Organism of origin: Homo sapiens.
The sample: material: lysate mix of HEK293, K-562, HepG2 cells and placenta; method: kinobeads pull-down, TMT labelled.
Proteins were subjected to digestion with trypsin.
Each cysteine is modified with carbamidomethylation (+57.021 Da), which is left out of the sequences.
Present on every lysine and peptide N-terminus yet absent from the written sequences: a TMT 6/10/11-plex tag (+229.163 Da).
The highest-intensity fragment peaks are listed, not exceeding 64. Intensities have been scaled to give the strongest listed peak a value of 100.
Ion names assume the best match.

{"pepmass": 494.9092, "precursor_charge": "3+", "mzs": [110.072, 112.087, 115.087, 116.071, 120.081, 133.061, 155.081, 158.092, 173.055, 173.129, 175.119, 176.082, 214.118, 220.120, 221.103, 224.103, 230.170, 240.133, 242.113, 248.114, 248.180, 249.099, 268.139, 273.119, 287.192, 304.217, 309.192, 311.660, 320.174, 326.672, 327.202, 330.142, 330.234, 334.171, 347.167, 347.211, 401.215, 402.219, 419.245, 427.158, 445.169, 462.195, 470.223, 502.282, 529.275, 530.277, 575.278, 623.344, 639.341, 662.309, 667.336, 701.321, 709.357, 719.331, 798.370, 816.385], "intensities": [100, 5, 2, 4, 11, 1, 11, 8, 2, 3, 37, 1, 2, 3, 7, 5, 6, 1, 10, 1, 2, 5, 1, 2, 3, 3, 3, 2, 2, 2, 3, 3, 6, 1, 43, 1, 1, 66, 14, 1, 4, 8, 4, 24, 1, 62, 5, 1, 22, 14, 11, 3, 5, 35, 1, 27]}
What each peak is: y1 (175.119) | y3 (347.167) | y4 (462.195) | y5 (575.278) | y6 (662.309) | y7 (719.331) | y8 (816.385) | b1 (287.192) | b2 (402.219) | b3 (530.277) | b4 (667.336) | b4 2+ (334.171) | y1-NH3 (158.092) | y2-NH3 (273.119) | y3-NH3 (330.142) | y4-NH3 (445.169) | y7-H2O (701.321) | y8-H2O (798.370) | a3 (502.282) | a4 (639.341) | PG internal (155.081) | DG internal (173.055) | PGS-H2O internal (224.103) | PGS internal (242.113) | PGSID internal (470.223) | imm H (110.072) | imm R-NH3 (112.087) | cleaved tag (230.170)
Proposed peptide: GDQHPGSIDGDR, confident
Monoisotopic mass: 1481.7062 Da
Error: -0.3 ppm
Intensity explained: 85%
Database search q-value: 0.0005
Source protein: Non-receptor tyrosine-protein kinase TNK1 (TNK1, Q13470)
Residues: 462-473
Measured neutral mass: 1481.706 Da
Residues whose order the peaks leave open: G10-D11